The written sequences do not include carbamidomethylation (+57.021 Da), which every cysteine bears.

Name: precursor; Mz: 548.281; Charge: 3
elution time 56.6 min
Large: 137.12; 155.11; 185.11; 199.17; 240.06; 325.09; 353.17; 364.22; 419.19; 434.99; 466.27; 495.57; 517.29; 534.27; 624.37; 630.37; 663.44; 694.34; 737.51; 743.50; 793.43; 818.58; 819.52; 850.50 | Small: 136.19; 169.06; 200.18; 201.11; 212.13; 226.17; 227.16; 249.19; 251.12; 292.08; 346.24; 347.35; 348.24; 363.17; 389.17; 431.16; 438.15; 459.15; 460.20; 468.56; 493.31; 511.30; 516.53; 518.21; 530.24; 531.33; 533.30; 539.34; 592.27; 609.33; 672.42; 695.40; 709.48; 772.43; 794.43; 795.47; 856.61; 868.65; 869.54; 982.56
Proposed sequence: LLHEMILVCDAYR[+10.0083]
Chance of being right: 99%
Intensity explained: 38%; Bonds covered: 11 of 12; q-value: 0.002; Source protein: Coatomer subunit beta (COPB1, P53618)
Annotated peaks:
immonium Y	136.19
y1	185.11
a2	199.17
b2	227.16
b3-H2O	346.24
y2	348.24
b3	364.22
y3	419.19
b4	493.31
y4-NH3	517.29
y4-NH3 M+1	518.21
y4	534.27
b5	624.37
y5	694.34
y5 M+1	695.40
b6	737.51
y6	793.43
y6 M+1	794.43
b7	850.50

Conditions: The sample material stems from Homo sapiens. The sample: strain: HEK293 Flp-In T-REx; material: whole cell lysate; medium: SILAC DMEM high glucose with 10% dialyzed FBS; time: 72 h after siRNA transfection; silac mix: TRABD siRNA versus non-targeting siRNA. Protease used: trypsin. Instrument: Orbitrap Ascend; fragmentation: HCD. MS2 resolution: low (0.5 m/z tolerance).